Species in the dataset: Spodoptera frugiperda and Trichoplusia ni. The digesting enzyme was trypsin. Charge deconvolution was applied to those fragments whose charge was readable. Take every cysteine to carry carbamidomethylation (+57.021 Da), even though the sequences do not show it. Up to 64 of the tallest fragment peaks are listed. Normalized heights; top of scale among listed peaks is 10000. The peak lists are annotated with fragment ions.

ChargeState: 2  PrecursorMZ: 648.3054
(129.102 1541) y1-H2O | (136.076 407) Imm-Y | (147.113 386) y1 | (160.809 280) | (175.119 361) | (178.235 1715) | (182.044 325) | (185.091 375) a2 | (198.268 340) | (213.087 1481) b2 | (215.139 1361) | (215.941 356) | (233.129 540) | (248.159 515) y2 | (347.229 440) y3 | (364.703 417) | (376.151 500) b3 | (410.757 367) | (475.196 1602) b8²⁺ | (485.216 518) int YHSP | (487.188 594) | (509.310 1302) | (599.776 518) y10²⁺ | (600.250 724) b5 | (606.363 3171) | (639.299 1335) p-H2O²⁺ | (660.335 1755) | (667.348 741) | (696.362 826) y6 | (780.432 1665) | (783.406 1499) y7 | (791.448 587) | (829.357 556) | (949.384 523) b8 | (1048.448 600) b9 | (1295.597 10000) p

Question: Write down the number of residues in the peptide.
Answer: 11 residues.

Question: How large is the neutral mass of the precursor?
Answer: Neutral mass: 1294.596 Da; formula: (m/z − 1.00728) × 2.

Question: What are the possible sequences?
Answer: PDYHSPDHVTK (prob. 0.99)

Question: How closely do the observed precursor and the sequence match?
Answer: The error is +1.6 ppm relative to the theoretical m/z of 648.3044.

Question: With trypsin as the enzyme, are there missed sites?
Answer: None were missed.

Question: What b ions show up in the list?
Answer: b2, b3, b5, b8 and b9.

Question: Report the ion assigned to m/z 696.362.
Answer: m/z 696.362 is assigned as y6, that is, the last 6 residues (PDHVTK), charge 1+.